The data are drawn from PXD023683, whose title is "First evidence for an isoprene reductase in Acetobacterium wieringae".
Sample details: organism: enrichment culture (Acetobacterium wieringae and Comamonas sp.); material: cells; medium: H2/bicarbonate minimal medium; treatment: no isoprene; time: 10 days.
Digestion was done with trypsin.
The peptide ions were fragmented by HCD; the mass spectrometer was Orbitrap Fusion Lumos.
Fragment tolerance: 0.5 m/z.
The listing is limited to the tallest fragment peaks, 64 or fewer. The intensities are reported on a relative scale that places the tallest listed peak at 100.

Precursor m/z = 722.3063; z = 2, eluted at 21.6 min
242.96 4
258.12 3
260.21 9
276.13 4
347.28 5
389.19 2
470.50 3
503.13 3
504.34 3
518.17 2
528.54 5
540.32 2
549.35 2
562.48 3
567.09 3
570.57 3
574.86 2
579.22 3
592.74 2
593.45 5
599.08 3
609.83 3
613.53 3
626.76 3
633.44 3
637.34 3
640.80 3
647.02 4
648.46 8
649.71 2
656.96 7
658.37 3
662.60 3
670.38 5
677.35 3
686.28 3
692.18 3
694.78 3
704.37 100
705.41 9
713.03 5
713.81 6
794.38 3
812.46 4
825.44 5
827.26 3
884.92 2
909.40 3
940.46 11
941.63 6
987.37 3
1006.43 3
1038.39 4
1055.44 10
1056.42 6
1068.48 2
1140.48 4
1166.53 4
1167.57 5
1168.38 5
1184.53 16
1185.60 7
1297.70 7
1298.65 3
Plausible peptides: {"MQEN(deam)DRETYEK": "99%"}
Mods: deamidation on N4; Formula: C58H90N16O25S; Precursor error: -0.2 ppm; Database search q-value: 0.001
Explained peaks: 258.12 is y2-18; 260.21 is b2; 276.13 is y2; 389.19 is b3; 540.32 is y4; 592.74 is y9(2+); 825.44 is y6; 940.46 is y7; 941.63 is y7+i; 987.37 is b8-18; 1055.44 is y8; 1056.42 is y8+i; 1140.48 is a9; 1166.53 is y9-18; 1167.57 is y9-17; 1184.53 is y9; 1185.60 is y9+i